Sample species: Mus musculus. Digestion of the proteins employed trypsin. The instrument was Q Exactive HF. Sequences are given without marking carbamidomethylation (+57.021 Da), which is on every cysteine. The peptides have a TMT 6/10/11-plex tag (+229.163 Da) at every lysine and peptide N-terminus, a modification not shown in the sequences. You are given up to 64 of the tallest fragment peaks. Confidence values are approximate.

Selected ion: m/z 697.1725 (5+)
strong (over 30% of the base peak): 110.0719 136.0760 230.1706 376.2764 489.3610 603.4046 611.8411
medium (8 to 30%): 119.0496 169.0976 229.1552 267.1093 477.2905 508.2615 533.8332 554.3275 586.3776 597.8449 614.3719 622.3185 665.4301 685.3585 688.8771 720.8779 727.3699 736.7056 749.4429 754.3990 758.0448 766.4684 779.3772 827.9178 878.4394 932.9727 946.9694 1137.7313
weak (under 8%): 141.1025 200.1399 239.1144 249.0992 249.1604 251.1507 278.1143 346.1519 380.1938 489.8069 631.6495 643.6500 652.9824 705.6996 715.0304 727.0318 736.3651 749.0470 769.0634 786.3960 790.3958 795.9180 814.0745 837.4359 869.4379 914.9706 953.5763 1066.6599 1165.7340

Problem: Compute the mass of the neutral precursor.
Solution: 3480.826 Da, the result of (m/z minus 1.00728) times 5.

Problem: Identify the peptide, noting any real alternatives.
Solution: YDKIEDM(ox)AMM(ox)THLHEPAVLYNLK
Reliability: high, 85%
Other candidates: YDKIEDM(ox)AM(ox)MTHLHEPAVLYNLK (very low, 10%)

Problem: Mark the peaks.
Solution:
y1+	376.2764
y2+	489.3610
y3+	603.4046
y4+	766.4684
b2+	508.2615
b4++	489.8069
b5++	554.3275
b6++	611.8411
b7++	685.3585
b8++	720.8779
b9++	786.3960
b12+++	652.9824
b14+++	736.3651
b15+++	779.3772
y3-NH3+	586.3776
y4-NH3+	749.4429
int. PA-CO	141.1025
int. PA	169.0976
int. TH	239.1144
int. HE-H2O	249.0992
int. HL	251.1507
int. HE	267.1093
int. YN	278.1143
int. LHE	380.1938
H immonium	110.0719
Y immonium	136.0760
cleaved tag	230.1706
b14+++ 13C	736.7056

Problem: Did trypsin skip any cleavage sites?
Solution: The enzyme failed to cut after K3, giving a count of 1.

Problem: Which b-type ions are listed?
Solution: b2, b4, b5, b6, b7, b8, b9, b12, b14 and b15.

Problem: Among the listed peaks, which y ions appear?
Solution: y1, y2, y3 and y4.